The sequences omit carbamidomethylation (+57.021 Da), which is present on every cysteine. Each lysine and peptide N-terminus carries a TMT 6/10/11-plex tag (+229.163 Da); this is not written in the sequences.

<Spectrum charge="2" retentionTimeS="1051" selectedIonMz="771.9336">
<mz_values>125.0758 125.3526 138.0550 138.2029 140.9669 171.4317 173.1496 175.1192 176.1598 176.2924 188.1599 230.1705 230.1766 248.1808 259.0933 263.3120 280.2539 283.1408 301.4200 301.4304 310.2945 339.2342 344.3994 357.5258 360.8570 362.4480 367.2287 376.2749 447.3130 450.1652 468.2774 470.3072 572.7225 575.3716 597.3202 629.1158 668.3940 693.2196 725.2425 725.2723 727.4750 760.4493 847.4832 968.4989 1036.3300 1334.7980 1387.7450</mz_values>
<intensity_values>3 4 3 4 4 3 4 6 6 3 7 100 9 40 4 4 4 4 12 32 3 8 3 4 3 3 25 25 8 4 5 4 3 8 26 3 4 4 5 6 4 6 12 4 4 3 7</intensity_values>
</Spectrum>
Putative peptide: HTEVSGQQAK
Est. probability: 99%
Formula: C60[13C]8H113N17[15N]2O21; Calculated mass: 1541.8567 Da; Precursor error: -2.7 ppm; Backbone bonds with an ion: 8 of 9; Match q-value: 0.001; Taxon: Mus musculus; Residues whose order the peaks leave open: G6-Q7
Peak identities: 230.17: tag ion, 339.23: a(1), 367.23: b(1), 376.27: y(1), 447.31: y(2), 468.28: b(2), 575.37: y(3), 597.32: b(3), 760.45: y(5), 847.48: y(6), 968.50: b(7)

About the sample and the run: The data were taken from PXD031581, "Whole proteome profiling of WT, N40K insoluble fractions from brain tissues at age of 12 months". Derived from Mus musculus. Recorded for this sample: run type: fraction series; material: hippocampus; time: 12 months of age; extract: RIPA-insoluble fraction (8 M urea, 2% SDS); tmt mix: wild type and N40K transgenic; fraction: 33. Digestion: trypsin. Peptides were fragmented with HCD and the spectra were recorded on Q Exactive HF.